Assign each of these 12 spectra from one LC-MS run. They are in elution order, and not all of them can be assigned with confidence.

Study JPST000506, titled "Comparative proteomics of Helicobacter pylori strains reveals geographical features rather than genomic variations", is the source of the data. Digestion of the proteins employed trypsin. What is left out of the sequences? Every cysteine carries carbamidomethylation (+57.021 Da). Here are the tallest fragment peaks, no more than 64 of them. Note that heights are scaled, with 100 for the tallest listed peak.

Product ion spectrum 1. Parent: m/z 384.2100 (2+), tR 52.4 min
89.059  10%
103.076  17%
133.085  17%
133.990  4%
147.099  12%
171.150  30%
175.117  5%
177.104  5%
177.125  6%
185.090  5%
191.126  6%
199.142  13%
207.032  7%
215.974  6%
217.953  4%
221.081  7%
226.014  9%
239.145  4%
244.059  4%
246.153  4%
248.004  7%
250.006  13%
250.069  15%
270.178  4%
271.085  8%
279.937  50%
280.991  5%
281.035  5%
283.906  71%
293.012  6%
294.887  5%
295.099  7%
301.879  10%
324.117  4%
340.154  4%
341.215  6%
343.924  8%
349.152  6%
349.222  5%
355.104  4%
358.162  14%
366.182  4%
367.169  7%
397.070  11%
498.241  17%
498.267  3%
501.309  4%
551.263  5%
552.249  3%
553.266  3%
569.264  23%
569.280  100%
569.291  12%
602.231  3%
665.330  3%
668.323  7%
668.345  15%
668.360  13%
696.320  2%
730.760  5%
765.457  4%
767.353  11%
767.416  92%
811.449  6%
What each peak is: 175.117 = y1 +R | 246.153 = y2 +A | 498.241 = y4 +DH | 569.280 = y5 +A | 668.345 = y6 +V | 199.142 = b2 +VV | 270.178 = b3 +A | 366.182 = y3-NH3 | 551.263 = y5-H2O | 552.249 = y5-NH3 | 171.150 = a2
Likeliest peptide: VVADHAR, 0.98
Chemical formula: C32H54N12O10
Error: -4.1 ppm
Bonds covered: 5 of 6
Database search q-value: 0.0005
Protein match: Alanine--tRNA ligase (alaS, P56452)
Observed mass: 766.405 Da
Residues the ladder does not order: D4-H5

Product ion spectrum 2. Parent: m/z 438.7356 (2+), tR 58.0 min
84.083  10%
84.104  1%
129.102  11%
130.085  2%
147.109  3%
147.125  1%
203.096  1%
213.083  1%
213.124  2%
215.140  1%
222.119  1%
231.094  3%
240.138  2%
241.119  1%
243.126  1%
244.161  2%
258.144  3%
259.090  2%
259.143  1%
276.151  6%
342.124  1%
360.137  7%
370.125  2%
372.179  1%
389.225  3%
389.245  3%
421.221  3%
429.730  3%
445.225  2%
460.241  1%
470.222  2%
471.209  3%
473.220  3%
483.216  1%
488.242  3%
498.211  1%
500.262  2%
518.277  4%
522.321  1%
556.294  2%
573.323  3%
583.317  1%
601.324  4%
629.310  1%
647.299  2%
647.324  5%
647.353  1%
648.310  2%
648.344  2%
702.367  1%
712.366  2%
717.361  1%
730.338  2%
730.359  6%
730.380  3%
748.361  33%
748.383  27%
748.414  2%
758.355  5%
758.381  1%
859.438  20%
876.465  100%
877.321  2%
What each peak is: 276.151 = y2 +EK | 389.245 = y3 +I | 518.277 = y4 +E | 647.324 = y5 +E | 748.383 = y6 +T | 488.242 = b4 | 601.324 = b5 +I | 730.359 = b6 +E | 129.102 = y1-H2O | 130.085 = y1-NH3 | 258.144 = y2-H2O | 500.262 = y4-H2O | 629.310 = y5-H2O | 213.124 = b2-NH3 | 470.222 = b4-H2O | 471.209 = b4-NH3 | 583.317 = b5-H2O | 460.241 = a4 | 573.323 = a5 | 702.367 = a6 | 429.730 = precursor-H2O 2+ | 876.465 = precursor | 372.179 = int. EEI
Likeliest peptide: KTEEIEK, 0.90; else KTEELEK, 0.10
The sequence fits with Ile and with Leu.
Chemical formula: C37H65N9O15
Error: -3.8 ppm
Bonds covered: 6 of 6
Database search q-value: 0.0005
Observed mass: 875.457 Da
Residues the ladder does not order: none

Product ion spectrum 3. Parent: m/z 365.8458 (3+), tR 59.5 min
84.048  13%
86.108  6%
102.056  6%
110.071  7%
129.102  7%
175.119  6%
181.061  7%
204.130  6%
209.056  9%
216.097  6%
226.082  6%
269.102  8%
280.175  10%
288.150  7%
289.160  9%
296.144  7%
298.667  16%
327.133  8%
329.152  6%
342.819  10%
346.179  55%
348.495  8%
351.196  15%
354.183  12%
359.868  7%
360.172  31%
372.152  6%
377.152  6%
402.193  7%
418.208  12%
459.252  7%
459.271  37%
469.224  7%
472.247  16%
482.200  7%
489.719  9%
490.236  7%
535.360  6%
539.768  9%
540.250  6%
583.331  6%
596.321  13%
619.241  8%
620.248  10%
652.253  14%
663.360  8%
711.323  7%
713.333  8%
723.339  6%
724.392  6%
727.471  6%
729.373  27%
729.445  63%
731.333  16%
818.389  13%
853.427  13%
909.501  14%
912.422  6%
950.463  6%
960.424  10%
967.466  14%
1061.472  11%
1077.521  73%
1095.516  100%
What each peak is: 175.119 = y1 +R | 289.160 = y2 +N | 346.179 = y3 +G | 459.271 = y4 +I | 596.321 = y5 +H | 298.667 = y5 2+ | 724.392 = y6 +Q | 853.427 = y7 +E | 967.466 = y8 +N | 372.152 = b3 +QNE | 329.152 = y3-NH3 | 354.183 = y6-NH3 2+ | 418.208 = y7-H2O 2+ | 950.463 = y8-NH3 | 226.082 = b2-NH3 | 482.200 = b4-H2O | 620.248 = b5-NH3 | 360.172 = precursor-NH3 3+ | 102.056 = imm. E | 110.071 = imm. H
Likeliest peptide: QNEQHIGNR, 0.99
Chemical formula: C43H70N18O16
Error: -5.6 ppm
Bonds covered: 8 of 8
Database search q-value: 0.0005
Protein match: Protein RecA (recA, P42445)
Observed mass: 1094.516 Da
Residues the ladder does not order: none

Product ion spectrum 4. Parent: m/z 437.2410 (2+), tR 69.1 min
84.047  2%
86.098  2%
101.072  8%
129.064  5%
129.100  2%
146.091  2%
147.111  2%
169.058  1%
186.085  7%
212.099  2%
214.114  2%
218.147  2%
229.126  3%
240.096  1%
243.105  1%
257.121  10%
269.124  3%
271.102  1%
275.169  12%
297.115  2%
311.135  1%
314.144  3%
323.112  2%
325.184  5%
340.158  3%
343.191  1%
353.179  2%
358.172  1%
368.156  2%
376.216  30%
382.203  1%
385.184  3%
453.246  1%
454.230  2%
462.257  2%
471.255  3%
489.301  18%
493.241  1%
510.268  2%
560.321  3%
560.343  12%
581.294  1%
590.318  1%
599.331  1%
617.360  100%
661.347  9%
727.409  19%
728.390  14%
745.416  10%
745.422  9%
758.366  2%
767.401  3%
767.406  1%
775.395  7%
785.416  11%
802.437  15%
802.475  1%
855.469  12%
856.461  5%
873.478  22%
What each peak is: 147.111 = y1 +K | 218.147 = y2 +A | 275.169 = y3 +G | 376.216 = y4 +T | 489.301 = y5 +I | 560.343 = y6 +A | 617.360 = y7 +G | 745.422 = y8 +Q | 802.437 = y9 +G | 129.064 = b2 +AG | 257.121 = b3 +Q | 314.144 = b4 +G | 385.184 = b5 +A | 129.100 = y1-H2O | 727.409 = y8-H2O | 728.390 = y8-NH3 | 785.416 = y9-NH3 | 240.096 = b3-NH3 | 297.115 = b4-NH3 | 368.156 = b5-NH3 | 581.294 = b7-H2O | 101.072 = a2 | 229.126 = a3 | 873.478 = precursor | 186.085 = int. GQ | 243.105 = int. GQG | 86.098 = imm. L/I
Likeliest peptide: AGQGAITGAK, 0.99
Chemical formula: C36H64N12O13
Error: -4.7 ppm
Bonds covered: 9 of 9
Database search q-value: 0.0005
Observed mass: 872.467 Da
Residues the ladder does not order: none

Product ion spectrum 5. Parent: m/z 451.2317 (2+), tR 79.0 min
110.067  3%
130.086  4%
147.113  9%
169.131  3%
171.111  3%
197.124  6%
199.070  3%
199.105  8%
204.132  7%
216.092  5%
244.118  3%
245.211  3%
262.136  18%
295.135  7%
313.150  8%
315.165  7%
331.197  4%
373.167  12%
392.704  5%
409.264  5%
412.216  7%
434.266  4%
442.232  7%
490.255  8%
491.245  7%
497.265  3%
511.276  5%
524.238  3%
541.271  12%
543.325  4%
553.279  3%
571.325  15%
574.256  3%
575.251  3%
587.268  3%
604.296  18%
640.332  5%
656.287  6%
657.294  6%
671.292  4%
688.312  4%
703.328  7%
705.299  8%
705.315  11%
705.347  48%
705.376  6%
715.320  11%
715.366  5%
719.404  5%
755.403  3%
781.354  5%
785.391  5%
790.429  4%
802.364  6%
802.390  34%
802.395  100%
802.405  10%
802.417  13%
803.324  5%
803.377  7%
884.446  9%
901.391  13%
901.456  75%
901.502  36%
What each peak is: 147.113 = y1 +K | 262.136 = y2 +D | 490.255 = y4 +VE | 604.296 = y5 +N | 705.347 = y6 +T | 802.395 = y7 +P | 412.216 = b4 | 640.332 = b6 +VE | 130.086 = y1-NH3 | 373.167 = y3-H2O | 587.268 = y5-NH3 | 688.312 = y6-NH3 | 169.131 = a2 | 442.232 = precursor-H2O 2+ | 313.150 = int. PTN | 315.165 = int. TNV | 656.287 = int. PTNVED
Likeliest peptide: VPTNVEDK, 0.99
Chemical formula: C38H64N10O15
Error: -7.1 ppm
Bonds covered: 6 of 7
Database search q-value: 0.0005
Observed mass: 900.449 Da
Residues the ladder does not order: V5-E6

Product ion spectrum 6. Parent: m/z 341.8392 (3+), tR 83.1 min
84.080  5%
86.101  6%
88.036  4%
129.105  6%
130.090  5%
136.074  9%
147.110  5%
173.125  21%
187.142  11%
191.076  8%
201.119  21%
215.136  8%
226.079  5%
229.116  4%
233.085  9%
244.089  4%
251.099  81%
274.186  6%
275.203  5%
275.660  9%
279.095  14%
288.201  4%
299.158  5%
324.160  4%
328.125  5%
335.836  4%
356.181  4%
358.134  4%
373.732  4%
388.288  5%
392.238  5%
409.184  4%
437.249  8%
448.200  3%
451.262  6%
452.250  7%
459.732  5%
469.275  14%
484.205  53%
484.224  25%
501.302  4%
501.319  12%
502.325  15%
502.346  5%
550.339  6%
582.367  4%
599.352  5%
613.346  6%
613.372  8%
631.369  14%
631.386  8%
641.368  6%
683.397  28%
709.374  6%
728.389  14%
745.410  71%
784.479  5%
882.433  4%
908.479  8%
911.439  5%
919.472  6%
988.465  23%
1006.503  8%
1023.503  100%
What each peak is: 147.110 = y1 +K | 275.203 = y2 +K | 388.288 = y3 +L | 502.325 = y4 +N | 631.369 = y5 +E | 745.410 = y6 +N | 908.479 = y7 +Y | 279.095 = b2 +DY | 613.372 = y5-H2O | 728.389 = y6-NH3 | 251.099 = a2 | 335.836 = precursor-H2O 3+ | 1023.503 = precursor | 358.134 = int. NEN | 84.080 = imm. K-NH3 | 136.074 = imm. Y
Likeliest peptide: DYNENLKK, 0.99
Chemical formula: C44H70N12O16
Error: -7.3 ppm
Bonds covered: 7 of 7
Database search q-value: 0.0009
Protein match: Histidine--tRNA ligase (hisS, P56455)
Observed mass: 1022.496 Da
Residues the ladder does not order: none

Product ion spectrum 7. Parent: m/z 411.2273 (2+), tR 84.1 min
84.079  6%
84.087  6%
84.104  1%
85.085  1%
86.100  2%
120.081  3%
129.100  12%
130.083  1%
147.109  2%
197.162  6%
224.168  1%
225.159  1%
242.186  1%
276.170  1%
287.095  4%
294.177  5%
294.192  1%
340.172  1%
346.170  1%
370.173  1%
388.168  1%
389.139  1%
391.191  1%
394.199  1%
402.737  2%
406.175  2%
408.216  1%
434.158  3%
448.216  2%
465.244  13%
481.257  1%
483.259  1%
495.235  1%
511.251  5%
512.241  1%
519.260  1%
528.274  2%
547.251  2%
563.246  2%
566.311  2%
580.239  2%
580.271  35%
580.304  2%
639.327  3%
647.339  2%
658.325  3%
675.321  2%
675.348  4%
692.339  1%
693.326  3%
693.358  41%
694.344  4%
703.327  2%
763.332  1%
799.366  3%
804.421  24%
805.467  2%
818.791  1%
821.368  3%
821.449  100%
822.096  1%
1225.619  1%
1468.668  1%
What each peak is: 294.177 = y2 +FK | 408.216 = y3 +N | 465.244 = y4 +G | 580.271 = y5 +D | 693.358 = y6 +I | 242.186 = b2 +KI | 528.274 = b5 +DGN | 675.348 = b6 +F | 129.100 = y1-H2O | 276.170 = y2-H2O | 391.191 = y3-NH3 | 448.216 = y4-NH3 | 563.246 = y5-NH3 | 225.159 = b2-NH3 | 511.251 = b5-NH3 | 658.325 = b6-NH3 | 821.449 = precursor | 120.081 = imm. F
Likeliest peptide: KIDGNFK, 0.99
Chemical formula: C37H60N10O11
Error: -5.2 ppm
Bonds covered: 6 of 6
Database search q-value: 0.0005
Protein match: Orotidine 5'-phosphate decarboxylase (pyrF, Q9ZN53)
Observed mass: 820.440 Da
Residues the ladder does not order: none

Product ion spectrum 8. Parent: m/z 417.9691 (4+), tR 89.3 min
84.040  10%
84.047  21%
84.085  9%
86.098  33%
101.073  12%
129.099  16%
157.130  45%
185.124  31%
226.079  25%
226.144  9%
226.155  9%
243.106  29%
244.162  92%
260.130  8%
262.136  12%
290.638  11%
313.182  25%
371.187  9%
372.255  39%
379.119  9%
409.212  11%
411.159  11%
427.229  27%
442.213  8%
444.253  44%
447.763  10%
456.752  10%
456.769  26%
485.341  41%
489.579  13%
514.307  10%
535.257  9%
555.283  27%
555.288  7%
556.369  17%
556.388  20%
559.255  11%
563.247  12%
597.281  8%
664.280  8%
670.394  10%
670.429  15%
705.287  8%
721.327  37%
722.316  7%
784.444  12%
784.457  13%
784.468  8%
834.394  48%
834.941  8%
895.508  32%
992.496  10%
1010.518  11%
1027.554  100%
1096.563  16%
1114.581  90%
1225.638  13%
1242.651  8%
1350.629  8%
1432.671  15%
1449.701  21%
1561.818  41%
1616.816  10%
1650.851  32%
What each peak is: 244.162 = y2 +PK | 372.255 = y3 +K | 485.341 = y4 +I | 556.388 = y5 +A | 670.429 = y6 +N | 784.468 = y7 +N | 456.769 = y8 2+ +Q | 1027.554 = y9 +D | 1114.581 = y10 +S | 1242.651 = y11 +Q | 313.182 = b3 +ALQ | 427.229 = b4 +N | 555.288 = b5 +Q | 226.155 = y2-H2O | 895.508 = y8-NH3 | 1010.518 = y9-NH3 | 1096.563 = y10-H2O | 1225.638 = y11-NH3 | 409.212 = b4-H2O | 834.941 = precursor 2+ | 243.106 = int. QN | 86.098 = imm. L/I
Likeliest peptide: ALQNQSDQNNAIKPK, 0.99
Chemical formula: C69H117N23O25
Error: -7.1 ppm
Bonds covered: 11 of 14
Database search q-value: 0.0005
Observed mass: 1667.847 Da
Residues the ladder does not order: A1-Q3, P14-K15

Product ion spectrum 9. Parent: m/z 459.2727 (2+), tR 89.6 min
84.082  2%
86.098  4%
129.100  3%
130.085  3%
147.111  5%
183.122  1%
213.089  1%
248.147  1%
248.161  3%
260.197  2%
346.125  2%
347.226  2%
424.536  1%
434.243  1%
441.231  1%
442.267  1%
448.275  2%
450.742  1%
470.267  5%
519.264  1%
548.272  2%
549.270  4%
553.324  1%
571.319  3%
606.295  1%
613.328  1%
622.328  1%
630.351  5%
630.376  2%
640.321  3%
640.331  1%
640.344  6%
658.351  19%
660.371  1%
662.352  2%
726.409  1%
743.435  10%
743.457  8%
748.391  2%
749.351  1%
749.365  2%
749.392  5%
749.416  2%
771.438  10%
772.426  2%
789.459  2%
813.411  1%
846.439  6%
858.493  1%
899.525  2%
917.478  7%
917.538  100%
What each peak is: 147.111 = y1 +K | 260.197 = y2 +I | 347.226 = y3 +S | 448.275 = y4 +T | 470.267 = b4 | 571.319 = b5 +T | 658.351 = b6 +S | 771.438 = b7 +I | 130.085 = y1-NH3 | 743.435 = y7-H2O | 640.344 = b6-H2O | 630.351 = a6 | 917.538 = precursor | 86.098 = imm. L/I
Likeliest peptide: RALETSIK, 0.98
Chemical formula: C39H72N12O13
Error: -3.6 ppm
Bonds covered: 4 of 7
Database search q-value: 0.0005
Protein match: Polyribonucleotide nucleotidyltransferase (pnp, O25812)
Observed mass: 916.531 Da
Residues the ladder does not order: R1-E4

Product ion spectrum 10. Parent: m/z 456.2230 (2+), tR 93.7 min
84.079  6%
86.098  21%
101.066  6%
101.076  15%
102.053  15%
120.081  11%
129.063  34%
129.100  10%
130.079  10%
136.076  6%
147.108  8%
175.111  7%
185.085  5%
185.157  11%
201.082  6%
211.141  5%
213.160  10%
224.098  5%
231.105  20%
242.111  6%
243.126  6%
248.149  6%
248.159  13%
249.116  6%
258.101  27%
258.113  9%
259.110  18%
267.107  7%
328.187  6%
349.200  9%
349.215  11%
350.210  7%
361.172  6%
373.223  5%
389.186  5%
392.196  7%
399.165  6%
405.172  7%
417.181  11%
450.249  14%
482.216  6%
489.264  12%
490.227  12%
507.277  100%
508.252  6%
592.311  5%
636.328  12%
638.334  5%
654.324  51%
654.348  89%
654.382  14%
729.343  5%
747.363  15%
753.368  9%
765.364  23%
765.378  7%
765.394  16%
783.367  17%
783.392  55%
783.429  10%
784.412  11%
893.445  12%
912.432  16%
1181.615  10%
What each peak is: 248.159 = y2 +TK | 349.215 = y3 +T | 450.249 = y4 +T | 507.277 = y5 +G | 654.348 = y6 +F | 783.392 = y7 +E | 392.196 = y7 2+ | 258.113 = b3 +GAE | 405.172 = b4 +F | 489.264 = y5-H2O | 636.328 = y6-H2O | 765.378 = y7-H2O | 361.172 = int. GTTT | 120.081 = imm. F
Likeliest peptide: GAEFGTTTK, 0.99
Chemical formula: C39H62N10O15
Error: -8.9 ppm
Bonds covered: 6 of 8
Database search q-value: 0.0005
Protein match: Adenylosuccinate synthetase (purA, P56137)
Observed mass: 910.431 Da
Residues the ladder does not order: G1-A2, T8-K9

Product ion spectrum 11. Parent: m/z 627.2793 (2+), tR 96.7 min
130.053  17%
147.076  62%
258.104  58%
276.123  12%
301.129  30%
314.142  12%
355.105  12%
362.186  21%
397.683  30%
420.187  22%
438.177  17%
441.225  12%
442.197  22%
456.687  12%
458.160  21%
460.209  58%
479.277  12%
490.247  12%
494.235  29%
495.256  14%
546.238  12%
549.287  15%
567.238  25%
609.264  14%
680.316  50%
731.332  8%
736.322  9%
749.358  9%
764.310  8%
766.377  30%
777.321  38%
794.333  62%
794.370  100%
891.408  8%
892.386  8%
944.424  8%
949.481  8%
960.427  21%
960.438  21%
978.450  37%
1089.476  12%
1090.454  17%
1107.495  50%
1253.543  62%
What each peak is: 147.076 = y1 +Q | 276.123 = y2 +E | 460.209 = y4 +PS | 301.129 = b2 +HY | 567.238 = b4 +HE | 680.316 = b5 +L | 794.370 = b6 +N | 397.683 = b6 2+ | 891.408 = b7 +P | 978.450 = b8 +S | 1107.495 = b9 +E | 130.053 = y1-NH3 | 258.104 = y2-H2O | 442.197 = y4-H2O | 420.187 = b3-H2O | 777.321 = b6-NH3 | 960.438 = b8-H2O | 1089.476 = b9-H2O | 1090.454 = b9-NH3
Likeliest peptide: HYHELNPSEQ, 0.99
Chemical formula: C54H76N16O19
Error: -2.6 ppm
Bonds covered: 7 of 9
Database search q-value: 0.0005
Protein match: 1-acyl-sn-glycerol-3-phosphate acyltransferase (plsC, O25903)
Observed mass: 1252.544 Da
Residues the ladder does not order: H1-Y2, H3-E4

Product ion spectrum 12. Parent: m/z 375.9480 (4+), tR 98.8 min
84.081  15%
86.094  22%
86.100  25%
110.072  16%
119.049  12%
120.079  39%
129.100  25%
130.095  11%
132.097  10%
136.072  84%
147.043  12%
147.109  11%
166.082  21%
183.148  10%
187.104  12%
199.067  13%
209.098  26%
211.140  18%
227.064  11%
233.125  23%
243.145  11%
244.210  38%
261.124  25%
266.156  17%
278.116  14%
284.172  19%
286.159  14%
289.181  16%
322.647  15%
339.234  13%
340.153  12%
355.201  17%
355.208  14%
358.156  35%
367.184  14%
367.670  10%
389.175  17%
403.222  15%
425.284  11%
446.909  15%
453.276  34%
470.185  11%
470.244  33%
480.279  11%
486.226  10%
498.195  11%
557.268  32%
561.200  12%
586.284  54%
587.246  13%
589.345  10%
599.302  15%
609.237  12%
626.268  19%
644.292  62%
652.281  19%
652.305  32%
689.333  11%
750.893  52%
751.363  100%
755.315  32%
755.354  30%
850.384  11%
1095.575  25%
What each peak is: 284.172 = y2 +HK | 355.208 = y3 +A | 470.244 = y4 +D | 557.268 = y5 +S | 644.292 = y6 +S | 322.647 = y6 2+ | 1095.575 = y10 | 278.116 = b2 +YN | 389.175 = b3-NH3 | 486.226 = b4-NH3 | 750.893 = precursor 2+ | 84.081 = imm. K-NH3 | 86.094 = imm. L/I | 110.072 = imm. H
Likeliest peptide: YNKPLIQSSDAHK, 0.70; else YNKPLLQSSDAHK, 0.25
The sequence fits with Ile and with Leu.
Observed mass: 1499.763 Da